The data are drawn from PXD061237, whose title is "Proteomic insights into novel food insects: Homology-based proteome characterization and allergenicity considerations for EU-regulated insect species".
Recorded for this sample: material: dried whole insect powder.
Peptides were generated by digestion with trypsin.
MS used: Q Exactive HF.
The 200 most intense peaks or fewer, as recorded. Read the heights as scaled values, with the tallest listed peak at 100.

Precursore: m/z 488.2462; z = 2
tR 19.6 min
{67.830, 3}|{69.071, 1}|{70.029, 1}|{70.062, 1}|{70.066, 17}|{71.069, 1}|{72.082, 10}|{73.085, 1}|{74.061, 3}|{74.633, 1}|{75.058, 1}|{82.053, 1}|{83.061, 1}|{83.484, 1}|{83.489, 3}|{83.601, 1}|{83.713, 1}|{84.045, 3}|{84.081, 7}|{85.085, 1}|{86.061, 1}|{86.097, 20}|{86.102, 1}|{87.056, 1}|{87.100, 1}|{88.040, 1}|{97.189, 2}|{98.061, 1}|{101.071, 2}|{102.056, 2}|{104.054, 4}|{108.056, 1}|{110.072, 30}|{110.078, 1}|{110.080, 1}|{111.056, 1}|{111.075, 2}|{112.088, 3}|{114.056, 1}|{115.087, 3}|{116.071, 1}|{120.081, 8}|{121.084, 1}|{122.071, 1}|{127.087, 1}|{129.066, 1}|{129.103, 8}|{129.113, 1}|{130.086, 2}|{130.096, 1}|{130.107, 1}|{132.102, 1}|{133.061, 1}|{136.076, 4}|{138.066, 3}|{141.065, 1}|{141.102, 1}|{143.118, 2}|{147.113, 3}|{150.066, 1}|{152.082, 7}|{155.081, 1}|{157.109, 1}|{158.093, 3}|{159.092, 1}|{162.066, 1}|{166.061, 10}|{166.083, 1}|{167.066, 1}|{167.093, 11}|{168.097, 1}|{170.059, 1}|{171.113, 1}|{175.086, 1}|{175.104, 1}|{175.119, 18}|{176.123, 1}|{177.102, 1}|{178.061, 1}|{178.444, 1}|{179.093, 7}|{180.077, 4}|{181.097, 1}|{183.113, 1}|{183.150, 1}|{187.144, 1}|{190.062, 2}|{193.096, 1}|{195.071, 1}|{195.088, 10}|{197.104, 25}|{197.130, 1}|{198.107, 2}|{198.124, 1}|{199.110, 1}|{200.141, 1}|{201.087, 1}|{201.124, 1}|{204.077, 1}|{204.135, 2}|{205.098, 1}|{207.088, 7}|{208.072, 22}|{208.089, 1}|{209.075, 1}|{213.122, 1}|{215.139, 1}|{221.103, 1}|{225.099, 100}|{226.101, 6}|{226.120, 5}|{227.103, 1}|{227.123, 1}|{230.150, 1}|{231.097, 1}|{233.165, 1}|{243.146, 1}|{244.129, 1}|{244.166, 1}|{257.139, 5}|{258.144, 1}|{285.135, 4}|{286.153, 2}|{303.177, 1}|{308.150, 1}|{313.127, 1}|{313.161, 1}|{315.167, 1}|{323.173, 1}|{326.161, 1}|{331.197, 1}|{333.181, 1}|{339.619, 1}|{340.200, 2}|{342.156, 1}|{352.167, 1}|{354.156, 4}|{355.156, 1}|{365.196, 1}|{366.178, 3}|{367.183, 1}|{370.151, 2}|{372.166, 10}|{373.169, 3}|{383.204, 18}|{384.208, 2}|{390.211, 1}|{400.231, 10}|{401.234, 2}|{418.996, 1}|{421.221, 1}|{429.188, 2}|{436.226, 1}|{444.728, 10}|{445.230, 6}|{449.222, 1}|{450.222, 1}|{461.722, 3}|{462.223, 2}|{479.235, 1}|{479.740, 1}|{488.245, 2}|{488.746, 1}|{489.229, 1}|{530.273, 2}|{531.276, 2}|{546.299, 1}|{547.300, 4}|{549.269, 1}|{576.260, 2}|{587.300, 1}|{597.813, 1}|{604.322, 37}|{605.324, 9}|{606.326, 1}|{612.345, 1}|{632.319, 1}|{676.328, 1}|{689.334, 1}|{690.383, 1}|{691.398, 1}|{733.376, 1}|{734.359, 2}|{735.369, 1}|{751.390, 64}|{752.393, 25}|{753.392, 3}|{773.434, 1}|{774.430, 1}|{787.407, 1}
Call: SHFGFPQR
Confidence in the match: near certain, 99%
Lower-ranked matches: none close
Modified residues: none | Elemental formula: C45H62N14O11 | Theoretical neutral mass: 974.4722 Da | Mass error: +5.7 ppm | Matched intensity: 66% | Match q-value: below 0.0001
Fragment assignments: b2 (225.099), y6 (751.390), y5 (604.322), Imm-H (110.072), a2 (197.104), y6 iso1 (752.393), y1 (175.119), y3-NH3 (383.204), Imm-P (70.066), y7 2+ (444.728), y3 (400.231), b3 (372.166), y5 iso1 (605.324), Imm-F (120.081), b2-H2O (207.088), b2 iso1 (226.101), y7 2+ iso1 (445.230), internal-PQ (226.120), internal-HF-CO (257.139), internal-HF (285.135), y4 (547.300), b3-H2O (354.156), Imm-R-NH3 (112.088), y1-NH3 (158.093), Imm-Q-NH3 (84.045), y6 iso2 (753.392), b3 iso1 (373.169), Imm-Q (101.071), y3-NH3 iso1 (384.208), b4 (429.188), y6-NH3 (734.359), y2-NH3 (286.153), b5 (576.260), y3 iso1 (401.234), precursor 2+ (488.245), a2 iso1 (198.107), y4-NH3 (530.273), precursor 2+ iso1 (488.746), y1 iso1 (176.123), internal-HF-CO iso1 (258.144), y2 (303.177), y5 iso2 (606.326), y5-NH3 (587.300), internal-FG (205.098), internal-PQ-CO (198.124), internal-FG-CO (177.102), b2 iso2 (227.103), precursor-H2O 2+ (479.235), internal-HFGF (489.229), internal-FGFP (449.222), b2-H2O iso1 (208.089), internal-FGF (352.167), y1-H2O (157.109), internal-HFG (342.156), internal-PQ iso1 (227.123), Imm-R (129.113), precursor-H2O 2+ iso1 (479.740), Imm-F iso1 (121.084), a2 iso2 (199.110), Imm-P iso1 (71.069)